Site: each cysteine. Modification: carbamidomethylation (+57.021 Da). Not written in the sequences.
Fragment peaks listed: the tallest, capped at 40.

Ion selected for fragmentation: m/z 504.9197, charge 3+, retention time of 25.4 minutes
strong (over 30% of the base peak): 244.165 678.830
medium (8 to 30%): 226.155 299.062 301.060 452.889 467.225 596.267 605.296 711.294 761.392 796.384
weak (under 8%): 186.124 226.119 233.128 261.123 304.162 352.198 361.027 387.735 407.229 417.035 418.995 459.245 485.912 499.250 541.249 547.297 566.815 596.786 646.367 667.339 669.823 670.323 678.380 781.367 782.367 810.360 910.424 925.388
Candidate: GVFKRDVDEYER 99%
Mods: none | Chemical formula: C66H101N19O22 | Calculated monoisotopic mass: 1511.7369 Da | Error: +0.3 ppm | Explained intensity: 53% | Bond coverage: 11 of 11 | Protein match: NADH-ubiquinone oxidoreductase-like protein (CTHT_0016630, G0S2B3) | Location: 132-143 | Stretches of unproven order: none
Marked peaks:
b3: 304.162
b6²⁺: 352.198
y10³⁺: 452.889
b8²⁺: 459.245
y3: 467.225
y11³⁺: 485.912
y8²⁺: 541.249
FKRD internal: 547.297
y4: 596.267
b10-NH3²⁺: 596.786
b10²⁺: 605.296
b11²⁺: 669.823
y10-NH3²⁺: 670.323
y10²⁺: 678.830
y5: 711.294
y6: 810.360
y7: 925.388

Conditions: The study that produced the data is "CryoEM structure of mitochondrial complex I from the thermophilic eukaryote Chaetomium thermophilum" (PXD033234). organism=Thermochaetoides thermophila. Conditions of this sample: material: purified mitochondrial complex I. Proteins were cut into peptides with trypsin. Acquisition details: instrument Orbitrap Fusion Lumos, fragmentation HCD.